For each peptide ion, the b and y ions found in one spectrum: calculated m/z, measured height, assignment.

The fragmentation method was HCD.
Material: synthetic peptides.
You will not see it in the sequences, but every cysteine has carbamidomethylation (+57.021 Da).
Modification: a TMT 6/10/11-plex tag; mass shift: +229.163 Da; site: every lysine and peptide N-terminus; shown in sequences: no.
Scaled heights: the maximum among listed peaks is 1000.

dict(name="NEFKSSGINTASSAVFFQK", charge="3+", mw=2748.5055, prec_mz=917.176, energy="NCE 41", peakList={344.213: (480, "b1"), 376.276: (1000, "y1"), 473.256: (650, "b2"), 489.295: (110, "b4(2+)"), 504.334: (510, "y2"), 532.811: (120, "b5(2+)"), 576.327: (190, "b6(2+)"), 604.837: (530, "b7(2+)"), 620.324: (320, "b3"), 651.403: (390, "y3"), 661.379: (230, "b8(2+)"), 718.401: (540, "b9(2+)"), 768.925: (240, "b10(2+)"), 798.471: (350, "y4"), 804.443: (170, "b11(2+)"), 847.959: (80, "b12(2+)"), 897.540: (70, "y5"), 976.528: (40, "b15(2+)"), 977.582: (120, "b4"), 1064.614: (90, "b5"), 1065.602: (30, "y16(2+)"), 1151.646: (40, "b6"), 1208.668: (110, "b7"), 1213.678: (30, "y9")})

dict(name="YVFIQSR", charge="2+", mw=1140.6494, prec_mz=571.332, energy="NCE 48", peakList={175.119: (540, "y1"), 262.151: (140, "y2"), 390.210: (100, "y3"), 393.234: (840, "b1"), 492.302: (1000, "b2"), 503.294: (80, "y4"), 639.370: (590, "b3"), 650.362: (80, "y5"), 749.430: (80, "y6"), 752.454: (60, "b4")})

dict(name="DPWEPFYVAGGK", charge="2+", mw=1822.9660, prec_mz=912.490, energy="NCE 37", peakList={345.197: (1000, "b1"), 376.276: (100, "y1"), 433.297: (130, "y2"), 442.250: (90, "b2"), 490.319: (330, "y3"), 561.356: (420, "y4"), 628.329: (170, "b3"), 660.424: (220, "y5"), 757.372: (490, "b4"), 823.488: (150, "y6"), 854.425: (30, "b5"), 970.556: (60, "y7"), 1001.493: (60, "b6"), 1067.609: (500, "y8"), 1164.556: (80, "b7"), 1196.651: (70, "y9"), 1334.662: (20, "b9"), 1479.783: (70, "y11")})

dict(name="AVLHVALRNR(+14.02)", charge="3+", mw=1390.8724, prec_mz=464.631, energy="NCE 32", peakList={189.135: (380, "y1"), 286.685: (40, "y4(2+)"), 301.207: (80, "b1"), 322.204: (70, "y5(2+)"), 325.713: (1000, "b4(2+)"), 371.738: (140, "y6(2+)"), 375.247: (210, "b5(2+)"), 400.276: (210, "b2"), 410.766: (120, "b6(2+)"), 440.267: (190, "y7(2+)"), 496.809: (60, "y8(2+)"), 513.360: (980, "b3"), 545.358: (110, "b8(2+)"), 546.343: (110, "y9(2+)"), 572.363: (90, "y4"), 602.380: (180, "b9(2+)"), 643.400: (230, "y5"), 650.419: (210, "b4"), 742.468: (100, "y6")})

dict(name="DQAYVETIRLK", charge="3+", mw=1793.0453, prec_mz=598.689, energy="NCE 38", peakList={323.234: (38, "y3(2+)"), 345.197: (667, "b1"), 376.276: (859, "y1"), 379.776: (77, "y4(2+)"), 430.300: (539, "y5(2+)"), 473.256: (461, "b2"), 489.360: (731, "y2"), 494.821: (51, "y6(2+)"), 544.293: (1000, "b3"), 625.887: (103, "y8(2+)"), 645.461: (51, "y3"), 653.354: (154, "b9(2+)"), 661.406: (167, "y9(2+)"), 707.356: (1000, "b4"), 725.435: (372, "y10(2+)"), 806.425: (397, "b5"), 859.593: (77, "y5"), 935.467: (295, "b6"), 988.635: (128, "y6"), 1036.515: (128, "b7"), 1087.704: (128, "y7"), 1149.599: (38, "b8"), 1250.767: (103, "y8"), 1321.804: (64, "y9")})

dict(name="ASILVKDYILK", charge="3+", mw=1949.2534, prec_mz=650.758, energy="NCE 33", peakList={301.207: (130, "b1"), 376.276: (210, "y1"), 388.239: (60, "b2"), 489.360: (210, "y2"), 501.323: (80, "b3"), 535.871: (170, "b6(2+)"), 593.384: (1000, "b7(2+)"), 602.444: (110, "y3"), 614.407: (110, "b4"), 619.400: (120, "y6(2+)"), 668.934: (130, "y7(2+)"), 674.916: (260, "b8(2+)"), 713.476: (60, "b5"), 725.476: (140, "y8(2+)"), 731.458: (240, "b9(2+)"), 765.507: (390, "y4"), 782.018: (50, "y9(2+)"), 788.000: (170, "b10(2+)"), 825.534: (230, "y10(2+)"), 880.534: (100, "y5")})